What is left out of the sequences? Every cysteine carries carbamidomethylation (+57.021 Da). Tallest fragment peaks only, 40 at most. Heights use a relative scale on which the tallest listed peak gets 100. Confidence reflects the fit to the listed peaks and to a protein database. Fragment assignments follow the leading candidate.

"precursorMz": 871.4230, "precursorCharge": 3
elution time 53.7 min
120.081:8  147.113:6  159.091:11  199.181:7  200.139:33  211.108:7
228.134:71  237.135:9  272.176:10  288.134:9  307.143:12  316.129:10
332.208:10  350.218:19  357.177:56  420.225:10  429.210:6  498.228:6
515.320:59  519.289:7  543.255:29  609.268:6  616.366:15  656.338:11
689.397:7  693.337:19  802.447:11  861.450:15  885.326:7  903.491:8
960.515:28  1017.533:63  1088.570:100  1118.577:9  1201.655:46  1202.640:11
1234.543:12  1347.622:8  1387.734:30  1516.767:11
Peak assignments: 147.113 = y1 | 307.143 = y2 | 420.225 = y3 | 519.289 = y4 | 689.397 = y6 | 861.450 = y8 | 960.515 = y9 | 1118.577 = y11 | 237.135 = b2 | 350.218 = b3 | 693.337 = b6 | 1234.543 = b11 | 1347.622 = b12 | 332.208 = b3-H2O | 609.268 = b11-NH3^2 | 228.134 = AVG internal | 120.081 = imm. F
Sequences that fit:
1. HVIPMDPNTNDLFSAVGDGIVLCK, probability 90%
Modified residues: only the fixed ones | Molecular formula: C114H182N30O36S2 | Matched intensity: 31% | Cleavages seen: 13 of 23 | Protein match: Lymphocyte cytosolic protein 1 (LCP1, A0A3Q1LSN0) | Measured neutral mass: 2611.247 Da

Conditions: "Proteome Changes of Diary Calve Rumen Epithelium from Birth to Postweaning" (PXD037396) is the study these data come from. The sample comes from Bos taurus. Proteins were cut into peptides with trypsin. Instrument: Q Exactive HF, HCD.